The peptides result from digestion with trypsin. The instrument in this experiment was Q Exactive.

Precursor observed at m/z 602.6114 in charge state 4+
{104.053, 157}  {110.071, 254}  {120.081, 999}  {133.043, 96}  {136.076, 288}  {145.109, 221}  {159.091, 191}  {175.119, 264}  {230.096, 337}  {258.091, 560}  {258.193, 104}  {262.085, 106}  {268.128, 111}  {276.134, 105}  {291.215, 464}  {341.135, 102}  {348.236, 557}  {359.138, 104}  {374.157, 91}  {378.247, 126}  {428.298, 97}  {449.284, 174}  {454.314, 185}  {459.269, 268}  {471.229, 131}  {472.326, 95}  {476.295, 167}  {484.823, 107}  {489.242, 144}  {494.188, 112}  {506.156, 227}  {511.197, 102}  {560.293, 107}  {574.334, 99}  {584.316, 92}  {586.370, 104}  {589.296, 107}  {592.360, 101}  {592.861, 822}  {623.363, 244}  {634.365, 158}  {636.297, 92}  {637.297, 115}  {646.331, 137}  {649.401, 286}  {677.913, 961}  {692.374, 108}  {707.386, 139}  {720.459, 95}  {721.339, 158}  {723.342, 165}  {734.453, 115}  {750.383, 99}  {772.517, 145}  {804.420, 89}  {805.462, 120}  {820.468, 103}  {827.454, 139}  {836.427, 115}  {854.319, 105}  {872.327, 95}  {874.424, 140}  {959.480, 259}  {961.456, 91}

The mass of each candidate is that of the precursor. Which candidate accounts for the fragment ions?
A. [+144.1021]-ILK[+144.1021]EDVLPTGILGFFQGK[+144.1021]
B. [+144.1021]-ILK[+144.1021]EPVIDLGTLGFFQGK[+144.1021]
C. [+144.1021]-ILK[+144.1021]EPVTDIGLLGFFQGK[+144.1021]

Option C.

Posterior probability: 99%
Annotated peaks:
- imm(F), 120.081
- cleaved tag, 145.109
- b1, 258.193
- internal FQ, 276.134
- y1, 291.215
- y2, 348.236
- b4-NH3++, 378.247
- y3-NH3, 459.269
- y3, 476.295
- b6++, 484.823
- b8++, 592.861
- y4, 623.363
- b9++, 649.401
- b10++, 677.913
- b11++, 734.453
- b4, 772.517
- y6, 827.454